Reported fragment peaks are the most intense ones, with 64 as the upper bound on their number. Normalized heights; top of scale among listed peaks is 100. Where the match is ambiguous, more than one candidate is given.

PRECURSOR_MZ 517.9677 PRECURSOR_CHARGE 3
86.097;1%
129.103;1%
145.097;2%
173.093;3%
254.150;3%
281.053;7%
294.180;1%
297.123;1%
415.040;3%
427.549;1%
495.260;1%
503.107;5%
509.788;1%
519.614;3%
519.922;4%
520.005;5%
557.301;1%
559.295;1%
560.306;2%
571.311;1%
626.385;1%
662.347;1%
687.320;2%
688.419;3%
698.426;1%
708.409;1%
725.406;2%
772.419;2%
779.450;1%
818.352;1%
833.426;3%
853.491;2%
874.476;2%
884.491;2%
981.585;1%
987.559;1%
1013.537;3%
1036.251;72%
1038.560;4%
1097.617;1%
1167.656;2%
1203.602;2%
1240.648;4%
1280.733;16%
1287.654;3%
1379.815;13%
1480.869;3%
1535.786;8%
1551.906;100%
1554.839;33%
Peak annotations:
  1280.733 y11
  1379.815 y12
  1480.869 y13
  173.093 b2
  254.150 b3-18
  725.406 y6
  853.491 y7
  1167.656 y10
  145.097 a2
  129.103 y1-18
  86.097 immonium L/I
  981.585 y8
  294.180 y2
  571.311 b6
Rank 1: ATVLADKKGQFVFK
P(correct): 0.99
Other possibilities: none
Modifications: none
Chemical formula: C73H118N18O19
Precursor mass error: -0.5 ppm
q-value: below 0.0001
Source protein: Large ribosomal subunit protein uL23 (rplW, Q3K5Z0)
Order not shown by the fragments: A5-D6, G9-V12, F13-K14

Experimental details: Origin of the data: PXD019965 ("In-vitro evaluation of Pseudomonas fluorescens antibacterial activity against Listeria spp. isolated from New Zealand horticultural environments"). This one is from Pseudomonas fluorescens. Sample details: material: cells; medium: BHI broth; time: 24 h growth; extract: whole-cell lysate, tryptic digest. The sample was digested using trypsin. Mass spectrometer: TripleTOF 6600.